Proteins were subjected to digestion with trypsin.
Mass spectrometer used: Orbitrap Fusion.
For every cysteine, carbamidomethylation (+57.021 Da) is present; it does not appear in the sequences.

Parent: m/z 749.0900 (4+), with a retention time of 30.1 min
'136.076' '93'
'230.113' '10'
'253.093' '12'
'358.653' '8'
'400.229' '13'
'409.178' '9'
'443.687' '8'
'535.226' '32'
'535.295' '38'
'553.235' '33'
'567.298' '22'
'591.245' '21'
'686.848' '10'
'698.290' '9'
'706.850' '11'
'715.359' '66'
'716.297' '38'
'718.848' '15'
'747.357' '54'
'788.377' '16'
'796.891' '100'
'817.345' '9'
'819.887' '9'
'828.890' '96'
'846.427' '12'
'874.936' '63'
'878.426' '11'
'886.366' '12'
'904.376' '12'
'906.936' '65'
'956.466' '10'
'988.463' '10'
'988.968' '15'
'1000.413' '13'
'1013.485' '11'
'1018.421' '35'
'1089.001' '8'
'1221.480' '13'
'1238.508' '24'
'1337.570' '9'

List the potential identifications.
HDNSVYTSNYGVYGSTDM(+15.99)SSQRKPQR, probability 0.99

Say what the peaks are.
y3: 400.229
y9^2: 567.298
y12^2: 718.848
y13^2: 747.357
y14^2: 828.890
y15^2: 878.426
y16^2: 906.936
y17^2: 988.463
y19^2: 1089.001
b2: 253.093
b5: 553.235
b6: 716.297
b6^2: 358.653
b7: 817.345
b7^2: 409.178
b8: 904.376
b9: 1018.421
b10^2: 591.245
b11: 1238.508
b12: 1337.570
y9-CH4SO^2: 535.295
y12-CH4SO^2: 686.848
y13-CH4SO^2: 715.359
y14-CH4SO^2: 796.891
y14-H2O^2: 819.887
y15-CH4SO^2: 846.427
y16-CH4SO^2: 874.936
y17-CH4SO^2: 956.466
b5-H2O: 535.226
b6-H2O: 698.290
b8-H2O: 886.366
b8-H2O^2: 443.687
b9-H2O: 1000.413
b11-NH3: 1221.480
Y immonium: 136.076
y17^2 isotope: 988.968

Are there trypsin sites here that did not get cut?
Cleavage did not occur after R22; the total is 1.

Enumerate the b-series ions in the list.
b2, b5, b6, b7, b8, b9, b10, b11 and b12.